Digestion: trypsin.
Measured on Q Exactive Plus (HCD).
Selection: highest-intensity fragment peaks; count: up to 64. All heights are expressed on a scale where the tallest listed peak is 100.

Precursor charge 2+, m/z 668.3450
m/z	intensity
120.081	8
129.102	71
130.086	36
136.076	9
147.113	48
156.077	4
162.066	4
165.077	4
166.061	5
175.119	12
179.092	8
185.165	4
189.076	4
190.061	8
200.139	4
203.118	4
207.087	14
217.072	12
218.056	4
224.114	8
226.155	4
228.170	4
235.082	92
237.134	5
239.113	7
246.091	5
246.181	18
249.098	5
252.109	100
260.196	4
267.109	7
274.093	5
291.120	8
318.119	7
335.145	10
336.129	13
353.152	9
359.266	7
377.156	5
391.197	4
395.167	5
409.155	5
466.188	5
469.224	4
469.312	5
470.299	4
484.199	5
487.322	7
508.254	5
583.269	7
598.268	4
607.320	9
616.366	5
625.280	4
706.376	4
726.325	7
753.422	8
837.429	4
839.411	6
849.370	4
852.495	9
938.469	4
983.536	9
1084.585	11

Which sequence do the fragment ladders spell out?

The precursor ion (m/z 668.3450, charge 2+) has a neutral mass of 1334.675 Da.

y ladder, starting at 19.018 for water plus a proton, read from the C-terminus:
y1 147.113: +128.095 = K
y2 246.181: +99.068 = V
y3 359.266: +113.085 = L/I
y4 487.322: +128.056 = Q
y5 616.366: +129.044 = E
y6 753.422: +137.056 = H
y7 852.495: +99.073 = V
y8 983.536: +131.041 = M
y9 1084.585: +101.049 = T
Beyond the last y ion, up to the whole peptide (MH+): 251.10 = a gap that fits H + N (order open)

b ladder from the N-terminus, baseline proton = 1.007:
b2 252.109: +251.102 = a gap that fits H + N (order open)
b3 353.152: +101.043 = T
b4 484.199: +131.047 = M
b5 583.269: +99.070 = V
b7 849.370: +266.101 = a gap that fits E + H (order open)

That gives {251.102}TMVHEQLVK; these steps do not settle the rest. Any L could be I.

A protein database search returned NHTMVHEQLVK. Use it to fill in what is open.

- NH: calculated 251.102, observed 251.102
The whole peptide comes to 1334.677 Da, against 1334.675 measured.

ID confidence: 99%
Fragment assignments:
129.102	y1-H2O
130.086	y1-NH3
147.113	y1
224.114	a2
228.170	y2-H2O
235.082	b2-NH3
237.134	internal VH
239.113	internal HT
246.181	y2
249.098	internal HE-H2O
252.109	b2
267.109	internal HE
335.145	b3-H2O
336.129	b3-NH3
353.152	b3
359.266	y3
377.156	internal HEQ-H2O
395.167	internal HEQ
466.188	b4-H2O
469.224	internal HTMV
469.312	y4-H2O
470.299	y4-NH3
484.199	b4
487.322	y4
508.254	internal HEQL
583.269	b5
616.366	y5
753.422	y6
849.370	b7
852.495	y7
983.536	y8
1084.585	y9